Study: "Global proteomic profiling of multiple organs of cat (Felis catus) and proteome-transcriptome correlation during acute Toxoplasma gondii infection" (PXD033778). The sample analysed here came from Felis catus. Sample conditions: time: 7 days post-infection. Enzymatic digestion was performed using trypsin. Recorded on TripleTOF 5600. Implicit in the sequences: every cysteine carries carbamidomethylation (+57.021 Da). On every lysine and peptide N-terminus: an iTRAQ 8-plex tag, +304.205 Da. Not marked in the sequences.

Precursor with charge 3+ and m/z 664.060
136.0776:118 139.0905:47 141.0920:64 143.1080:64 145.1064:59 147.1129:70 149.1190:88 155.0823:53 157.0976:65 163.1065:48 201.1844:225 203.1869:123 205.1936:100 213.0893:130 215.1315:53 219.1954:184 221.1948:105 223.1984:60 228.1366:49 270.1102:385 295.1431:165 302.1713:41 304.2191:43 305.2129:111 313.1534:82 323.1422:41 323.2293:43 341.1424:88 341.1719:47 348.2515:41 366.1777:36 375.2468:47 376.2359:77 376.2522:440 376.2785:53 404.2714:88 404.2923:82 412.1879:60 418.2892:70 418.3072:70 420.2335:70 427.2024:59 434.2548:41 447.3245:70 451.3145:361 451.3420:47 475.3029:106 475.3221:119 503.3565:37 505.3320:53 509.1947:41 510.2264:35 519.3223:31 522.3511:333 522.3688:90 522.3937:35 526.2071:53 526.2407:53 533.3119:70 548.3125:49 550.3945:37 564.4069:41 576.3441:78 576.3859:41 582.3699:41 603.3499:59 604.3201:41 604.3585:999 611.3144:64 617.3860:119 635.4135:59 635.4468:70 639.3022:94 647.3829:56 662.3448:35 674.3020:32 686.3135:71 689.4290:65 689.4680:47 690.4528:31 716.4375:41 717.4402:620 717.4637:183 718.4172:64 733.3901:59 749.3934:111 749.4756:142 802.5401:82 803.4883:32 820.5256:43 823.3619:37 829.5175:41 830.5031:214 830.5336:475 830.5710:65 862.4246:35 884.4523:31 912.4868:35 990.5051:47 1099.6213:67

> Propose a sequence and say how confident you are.
AVELLPDGAANLAK
Match confidence: very strong, 99%
Next best: none found

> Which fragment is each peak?
604.3585: b3; 717.4402: b4; 830.5336: b5; 376.2522: b1; 270.1102: internal-PDG; 451.3145: y1; 522.3511: y2; 749.4756: y4; 475.3221: b2; 305.2129: cleaved tag; 802.5401: a5; 447.3245: a2; 635.4468: y3; 1099.6213: b8; 505.3320: y2-NH3; 375.2468: y4(2+); 820.5256: y5; 348.2515: a1; 803.4883: y5-NH3

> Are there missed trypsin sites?
No site was missed.

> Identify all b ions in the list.
b1, b2, b3, b4, b5 and b8.